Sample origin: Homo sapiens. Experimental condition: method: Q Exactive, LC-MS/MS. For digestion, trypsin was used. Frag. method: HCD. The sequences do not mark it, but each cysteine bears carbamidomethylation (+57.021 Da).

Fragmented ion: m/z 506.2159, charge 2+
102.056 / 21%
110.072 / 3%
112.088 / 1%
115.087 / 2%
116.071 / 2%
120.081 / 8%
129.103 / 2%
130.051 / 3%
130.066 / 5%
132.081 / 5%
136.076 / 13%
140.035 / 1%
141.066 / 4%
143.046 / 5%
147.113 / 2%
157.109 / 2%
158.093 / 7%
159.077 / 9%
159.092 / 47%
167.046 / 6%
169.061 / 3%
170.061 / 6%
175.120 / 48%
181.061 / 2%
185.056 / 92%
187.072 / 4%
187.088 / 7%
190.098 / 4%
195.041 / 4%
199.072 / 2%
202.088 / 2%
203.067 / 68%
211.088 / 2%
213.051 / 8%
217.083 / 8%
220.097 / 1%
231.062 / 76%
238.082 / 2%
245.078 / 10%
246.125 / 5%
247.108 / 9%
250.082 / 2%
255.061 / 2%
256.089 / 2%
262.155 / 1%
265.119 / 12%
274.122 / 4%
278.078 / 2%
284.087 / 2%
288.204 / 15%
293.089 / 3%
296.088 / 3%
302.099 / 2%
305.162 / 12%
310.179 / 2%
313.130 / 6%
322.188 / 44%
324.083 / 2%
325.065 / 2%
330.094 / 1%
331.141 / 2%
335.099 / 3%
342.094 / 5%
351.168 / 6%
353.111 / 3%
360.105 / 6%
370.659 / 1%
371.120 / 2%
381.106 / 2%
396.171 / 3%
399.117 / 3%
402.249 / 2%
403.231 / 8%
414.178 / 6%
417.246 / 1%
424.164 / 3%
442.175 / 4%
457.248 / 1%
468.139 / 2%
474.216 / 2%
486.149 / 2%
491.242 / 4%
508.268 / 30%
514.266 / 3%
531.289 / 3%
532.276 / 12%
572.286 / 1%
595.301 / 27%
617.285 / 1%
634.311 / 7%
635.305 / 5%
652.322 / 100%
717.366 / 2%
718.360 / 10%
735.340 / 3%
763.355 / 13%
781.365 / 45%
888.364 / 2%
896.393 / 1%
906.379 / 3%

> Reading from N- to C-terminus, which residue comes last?
Arginine [R].

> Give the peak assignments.
immonium E 102.056, immonium R-NH3 112.088, immonium F 120.081, y1-H2O 157.109, y1-NH3 158.093, EG-CO internal 159.077, immonium W 159.092, EG-H2O internal 169.061, y1 175.120, EG internal 187.072, a2 203.067, b2-H2O 213.051, N[Deamidated]E-CO internal 217.083, b2 231.062, N[Deamidated]E internal 245.078, SW-CO internal 246.125, SW internal 274.122, N[Deamidated]EG-H2O internal 284.087, N[Deamidated]EG internal 302.099, y2-NH3 305.162, GSW-H2O internal 313.130, y2 322.188, GSW internal 331.141, b3-H2O 342.094, b3 360.105, b4-H2O 399.117, b5-H2O 486.149, y3-NH3 491.242, y3 508.268, y4 595.301, y5-H2O 634.311, y5 652.322, y6-H2O 763.355, y6 781.365, y7 896.393

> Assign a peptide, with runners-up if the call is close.
1. DN[Deamidated]EGSWFR (high)

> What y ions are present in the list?
y1, y2, y3, y4, y5, y6 and y7.

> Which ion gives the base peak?
The ion observed at m/z 652.322 is y5. It represents the last 5 residues (GSWFR), charge 1+.

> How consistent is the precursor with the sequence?
The calculated value is m/z 506.2120, and the resulting error is +7.8 ppm.